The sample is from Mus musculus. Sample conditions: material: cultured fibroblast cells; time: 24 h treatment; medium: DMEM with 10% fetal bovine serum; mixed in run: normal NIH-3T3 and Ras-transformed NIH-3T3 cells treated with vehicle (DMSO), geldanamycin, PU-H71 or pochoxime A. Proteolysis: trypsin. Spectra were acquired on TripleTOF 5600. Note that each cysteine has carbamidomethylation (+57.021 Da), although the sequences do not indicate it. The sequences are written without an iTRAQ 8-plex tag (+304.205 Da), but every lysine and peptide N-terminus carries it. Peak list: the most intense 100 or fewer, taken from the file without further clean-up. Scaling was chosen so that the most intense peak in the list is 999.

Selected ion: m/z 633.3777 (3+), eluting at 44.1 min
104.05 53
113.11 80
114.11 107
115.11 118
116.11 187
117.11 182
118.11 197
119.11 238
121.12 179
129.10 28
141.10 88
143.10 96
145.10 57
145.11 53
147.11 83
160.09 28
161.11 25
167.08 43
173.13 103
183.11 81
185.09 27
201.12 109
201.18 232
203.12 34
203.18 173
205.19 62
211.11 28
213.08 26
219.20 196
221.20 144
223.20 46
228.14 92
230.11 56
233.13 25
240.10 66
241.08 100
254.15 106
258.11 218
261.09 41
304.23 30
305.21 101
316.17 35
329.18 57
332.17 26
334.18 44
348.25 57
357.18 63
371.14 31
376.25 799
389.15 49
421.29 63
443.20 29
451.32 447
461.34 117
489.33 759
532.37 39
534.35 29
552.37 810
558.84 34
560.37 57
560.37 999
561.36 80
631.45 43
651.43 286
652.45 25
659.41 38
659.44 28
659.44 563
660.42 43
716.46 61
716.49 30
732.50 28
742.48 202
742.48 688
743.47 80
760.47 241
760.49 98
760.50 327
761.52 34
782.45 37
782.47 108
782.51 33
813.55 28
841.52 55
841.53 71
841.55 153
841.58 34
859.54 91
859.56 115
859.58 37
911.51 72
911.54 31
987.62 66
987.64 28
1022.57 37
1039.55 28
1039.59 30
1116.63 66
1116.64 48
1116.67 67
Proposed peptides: {"AIAVTVQEMVTK": "99%"}
Modifications: only the fixed ones
Calculated mass: 1897.1168 Da
Explained intensity: 64%
Bonds covered: 11 of 11
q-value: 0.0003
Species: Mus musculus
Precursor neutral mass: 1897.111 Da
Order taken from the database: none
Ions assigned: 104.05: immonium M, 113.11: tag reporter, 114.11: tag reporter, 115.11: tag reporter, 116.11: tag reporter, 117.11: tag reporter, 118.11: tag reporter, 119.11: tag reporter, 121.12: tag reporter, 173.13: internal VT-CO, 183.11: internal VT-H2O, 201.12: internal VT, 230.11: internal QE-CO, 240.10: internal QE-H2O, 258.11: internal QE, 261.09: internal EM, 329.18: internal TVQ, 348.25: a1, 357.18: internal VQE, 371.14: internal QEM-H2O, 376.25: b1, 389.15: internal QEM, 451.32: y1, 461.34: a2, 489.33: b2, 532.37: a3, 534.35: y2-H2O, 552.37: y2, 560.37: b3, 631.45: a4, 651.43: y3, 659.44: b4, 742.48: b5-H2O, 760.49: b5, 782.47: y4, 841.55: b6-H2O, 859.56: b6, 911.51: y5, 987.62: b7, 1022.57: y6-NH3, 1039.59: y6, 1116.67: b8